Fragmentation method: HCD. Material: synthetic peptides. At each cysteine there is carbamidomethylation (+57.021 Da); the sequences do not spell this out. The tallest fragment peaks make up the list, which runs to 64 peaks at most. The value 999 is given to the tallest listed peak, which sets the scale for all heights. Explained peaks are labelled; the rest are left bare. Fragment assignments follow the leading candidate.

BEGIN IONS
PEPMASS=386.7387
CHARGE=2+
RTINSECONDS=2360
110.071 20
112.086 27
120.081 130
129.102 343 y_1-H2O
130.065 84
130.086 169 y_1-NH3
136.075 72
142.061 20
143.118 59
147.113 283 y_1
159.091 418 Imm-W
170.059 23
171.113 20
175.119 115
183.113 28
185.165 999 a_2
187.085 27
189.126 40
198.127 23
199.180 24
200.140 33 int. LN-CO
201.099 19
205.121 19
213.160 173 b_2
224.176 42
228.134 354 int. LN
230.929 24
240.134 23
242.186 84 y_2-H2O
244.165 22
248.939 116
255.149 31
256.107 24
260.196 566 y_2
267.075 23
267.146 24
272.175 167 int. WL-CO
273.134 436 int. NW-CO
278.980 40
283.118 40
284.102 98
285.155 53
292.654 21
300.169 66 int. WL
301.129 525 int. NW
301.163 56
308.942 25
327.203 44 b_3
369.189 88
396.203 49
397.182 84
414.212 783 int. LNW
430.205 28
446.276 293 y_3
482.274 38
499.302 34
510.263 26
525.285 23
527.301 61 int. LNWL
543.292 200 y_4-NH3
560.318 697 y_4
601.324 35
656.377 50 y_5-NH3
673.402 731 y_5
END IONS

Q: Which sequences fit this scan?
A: VLNWLK
Posterior probability: 0.99
Other candidates: none

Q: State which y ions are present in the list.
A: y1, y2, y3, y4 and y5.

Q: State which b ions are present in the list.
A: b2 and b3.

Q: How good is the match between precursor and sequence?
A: A theoretical m/z of 386.7394 puts the error at -1.9 ppm.

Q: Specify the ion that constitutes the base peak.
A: That's a_2 at m/z 185.165, in other words the first 2 residues (VL), charge 1+, minus CO.